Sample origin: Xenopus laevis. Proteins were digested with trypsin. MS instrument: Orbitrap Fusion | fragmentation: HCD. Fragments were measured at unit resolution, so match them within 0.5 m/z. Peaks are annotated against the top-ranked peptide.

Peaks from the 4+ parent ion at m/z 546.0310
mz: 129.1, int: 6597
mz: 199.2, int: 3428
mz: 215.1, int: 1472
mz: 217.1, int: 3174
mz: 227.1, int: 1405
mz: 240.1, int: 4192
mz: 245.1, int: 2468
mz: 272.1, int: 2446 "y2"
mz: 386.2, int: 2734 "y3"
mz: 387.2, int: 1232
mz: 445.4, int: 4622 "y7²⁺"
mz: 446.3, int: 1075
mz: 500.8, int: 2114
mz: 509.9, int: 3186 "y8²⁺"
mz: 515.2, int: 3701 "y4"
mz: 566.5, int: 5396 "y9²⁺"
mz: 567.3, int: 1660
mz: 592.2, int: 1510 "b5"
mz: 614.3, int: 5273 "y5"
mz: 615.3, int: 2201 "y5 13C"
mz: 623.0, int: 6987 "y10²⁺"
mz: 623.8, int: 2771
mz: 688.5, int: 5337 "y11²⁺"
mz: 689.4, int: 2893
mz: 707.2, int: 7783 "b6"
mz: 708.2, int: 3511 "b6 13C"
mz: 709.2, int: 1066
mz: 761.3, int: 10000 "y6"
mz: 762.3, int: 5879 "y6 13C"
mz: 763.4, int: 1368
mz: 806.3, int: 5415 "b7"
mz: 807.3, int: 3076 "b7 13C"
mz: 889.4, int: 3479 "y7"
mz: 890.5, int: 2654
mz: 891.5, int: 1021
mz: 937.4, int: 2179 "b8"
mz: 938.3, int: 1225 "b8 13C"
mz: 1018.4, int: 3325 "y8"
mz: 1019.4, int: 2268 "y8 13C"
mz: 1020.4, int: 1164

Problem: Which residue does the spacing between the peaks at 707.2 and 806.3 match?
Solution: The gap equals 99.1 and corresponds to valine (V), which has a residue mass of 99.1.

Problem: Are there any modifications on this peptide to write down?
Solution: No reportable modification.

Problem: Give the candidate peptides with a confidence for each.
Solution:
- KSFNDDVMLIEKFVENPR (99%)

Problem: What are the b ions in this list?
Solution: b5, b6, b7 and b8.

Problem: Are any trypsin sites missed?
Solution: 2; cleavage was missed after K1 and K12.

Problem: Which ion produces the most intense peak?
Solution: For m/z 761.3, the assignment is y6: the last 6 residues (FVENPR), charge 1+.